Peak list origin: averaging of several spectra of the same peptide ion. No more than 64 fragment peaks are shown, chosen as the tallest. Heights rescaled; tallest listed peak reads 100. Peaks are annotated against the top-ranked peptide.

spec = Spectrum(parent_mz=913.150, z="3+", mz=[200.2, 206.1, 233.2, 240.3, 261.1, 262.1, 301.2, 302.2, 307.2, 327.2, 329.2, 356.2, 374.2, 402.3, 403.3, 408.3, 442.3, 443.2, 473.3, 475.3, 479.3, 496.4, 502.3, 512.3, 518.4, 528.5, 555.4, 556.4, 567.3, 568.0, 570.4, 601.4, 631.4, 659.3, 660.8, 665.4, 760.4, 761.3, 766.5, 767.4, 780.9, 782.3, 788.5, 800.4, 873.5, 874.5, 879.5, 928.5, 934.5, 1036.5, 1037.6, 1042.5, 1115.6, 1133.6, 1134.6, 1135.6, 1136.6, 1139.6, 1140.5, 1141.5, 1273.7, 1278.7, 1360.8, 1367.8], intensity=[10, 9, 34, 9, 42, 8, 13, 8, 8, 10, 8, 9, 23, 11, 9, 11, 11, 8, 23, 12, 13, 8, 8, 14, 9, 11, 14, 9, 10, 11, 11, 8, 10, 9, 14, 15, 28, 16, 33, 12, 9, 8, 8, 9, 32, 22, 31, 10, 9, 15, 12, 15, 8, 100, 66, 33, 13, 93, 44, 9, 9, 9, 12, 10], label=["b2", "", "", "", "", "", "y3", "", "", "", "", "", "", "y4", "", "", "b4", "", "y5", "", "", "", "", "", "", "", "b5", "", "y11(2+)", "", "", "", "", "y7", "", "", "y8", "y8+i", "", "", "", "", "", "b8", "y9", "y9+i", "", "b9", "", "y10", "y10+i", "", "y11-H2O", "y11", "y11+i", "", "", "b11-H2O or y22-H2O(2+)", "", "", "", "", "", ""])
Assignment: AKIELSSAQQTDVNL(+6)PYITADATGPK (confidence 0.99)
Theoretical neutral mass: 2736.4277 Da | Explained intensity: 45% | Residues whose order the peaks leave open: A1-K2, I3-E4, S6-A8, Q10-L15, A20-D21, G24-K26

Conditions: This one is from Escherichia coli. Method used for fragmentation: HCD. Fragments were measured at unit resolution, so match them within 0.5 m/z.